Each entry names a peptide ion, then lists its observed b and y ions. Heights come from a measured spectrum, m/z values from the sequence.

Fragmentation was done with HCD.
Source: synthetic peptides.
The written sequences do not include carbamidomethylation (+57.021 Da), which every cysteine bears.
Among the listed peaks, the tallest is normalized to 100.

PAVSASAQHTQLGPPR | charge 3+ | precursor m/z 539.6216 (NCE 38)
• 169.097 — 100 <b(2)>
• 175.119 — 19 <y(1)>
• 268.166 — 19 <b(3)>
• 272.172 — 4 <y(2)>
• 369.224 — 20 <y(3)>
• 426.246 — 40 <y(4)>
• 453.251 — 18 <y(8)++>
• 517.281 — 6 <y(9)++>
• 539.330 — 24 <y(5)>
• 552.799 — 8 <y(10)++>
• 584.304 — 4 <b(7)>
• 596.309 — 12 <b(12)++>
• 596.315 — 12 <y(11)++>
• 631.834 — 7 <y(12)++>
• 667.389 — 27 <y(6)>
• 675.350 — 28 <y(13)++>
• 712.362 — 5 <b(8)>
• 724.884 — 11 <y(14)++>
• 760.402 — 9 <y(15)++>
• 768.436 — 55 <y(7)>
• 905.495 — 44 <y(8)>
• 950.469 — 12 <b(10)>
• 1033.554 — 16 <y(9)>
• 1104.591 — 9 <y(10)>
• 1191.612 — 8 <b(12)>
• 1191.623 — 8 <y(11)>

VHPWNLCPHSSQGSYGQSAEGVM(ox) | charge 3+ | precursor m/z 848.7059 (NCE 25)
• 166.053 — 100 <y(1)>
• 237.135 — 41 <b(2)>
• 265.122 — 23 <y(2)>
• 322.143 — 30 <y(3)>
• 451.186 — 16 <y(4)>
• 522.223 — 6 <y(5)>
• 609.255 — 8 <y(6)>
• 722.333 — 3 <b(12)++>
• 747.394 — 2 <b(6)>
• 794.360 — 15 <b(14)++>
• 875.891 — 8 <b(15)++>
• 904.402 — 3 <b(16)++>
• 907.424 — 3 <b(7)>
• 957.398 — 2 <y(9)>
• 968.431 — 23 <b(17)++>
• 1011.947 — 12 <b(18)++>
• 1047.466 — 17 <b(19)++>
• 1111.987 — 24 <b(20)++>
• 1140.498 — 29 <b(21)++>
• 1154.491 — 3 <y(21)++>
• 1190.032 — 30 <b(22)++>

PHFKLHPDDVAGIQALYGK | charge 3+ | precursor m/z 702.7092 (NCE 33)
• 147.113 — 51 <y(1)>
• 204.134 — 56 <y(2)>
• 235.119 — 100 <b(2)>
• 276.163 — 5 <y(5)++>
• 367.198 — 48 <y(3)>
• 480.282 — 7 <y(4)>
• 544.270 — 28 <b(9)++>
• 551.319 — 20 <y(5)>
• 629.322 — 11 <b(11)++>
• 657.833 — 33 <b(12)++>
• 673.851 — 10 <y(13)++>
• 679.377 — 25 <y(6)>
• 714.375 — 27 <b(13)++>
• 760.425 — 28 <b(6)>
• 778.404 — 28 <b(14)++>
• 813.923 — 12 <b(15)++>
• 849.483 — 39 <y(8)>
• 920.520 — 40 <y(9)>
• 936.504 — 29 <y(17)++>
• 1346.695 — 16 <y(13)>